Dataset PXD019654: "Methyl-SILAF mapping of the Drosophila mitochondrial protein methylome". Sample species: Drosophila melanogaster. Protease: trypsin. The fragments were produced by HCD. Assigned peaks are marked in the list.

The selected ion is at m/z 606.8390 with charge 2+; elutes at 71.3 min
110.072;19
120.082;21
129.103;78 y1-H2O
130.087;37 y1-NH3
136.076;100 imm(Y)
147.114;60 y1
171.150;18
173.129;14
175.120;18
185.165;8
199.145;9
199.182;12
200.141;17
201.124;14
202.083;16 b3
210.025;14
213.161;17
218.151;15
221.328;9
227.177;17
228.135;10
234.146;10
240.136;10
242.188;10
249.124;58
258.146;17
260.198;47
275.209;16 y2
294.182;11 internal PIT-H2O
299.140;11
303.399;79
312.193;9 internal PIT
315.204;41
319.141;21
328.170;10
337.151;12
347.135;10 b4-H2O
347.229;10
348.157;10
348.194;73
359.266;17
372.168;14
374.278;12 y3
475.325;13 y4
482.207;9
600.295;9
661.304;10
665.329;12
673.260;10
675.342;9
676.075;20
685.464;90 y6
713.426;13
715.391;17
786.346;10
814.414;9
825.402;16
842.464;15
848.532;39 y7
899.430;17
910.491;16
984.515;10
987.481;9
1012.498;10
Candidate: GGSYYPITVKK, 99%
Chemical formula: C57H89N13O16
Share of listed intensity explained: 35%
Cleavages seen: 7 of 10
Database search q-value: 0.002
Precursor neutral mass: 1211.663 Da
Stretches of unproven order: G1-S3, P6-I7
Another precursor seems to contribute: AYHEGDLLPAK (2+), giving y2 218.151, y3 315.204, b3 372.168, b6 673.260, y7 713.426, b7 786.346, y8 842.464, b8 899.430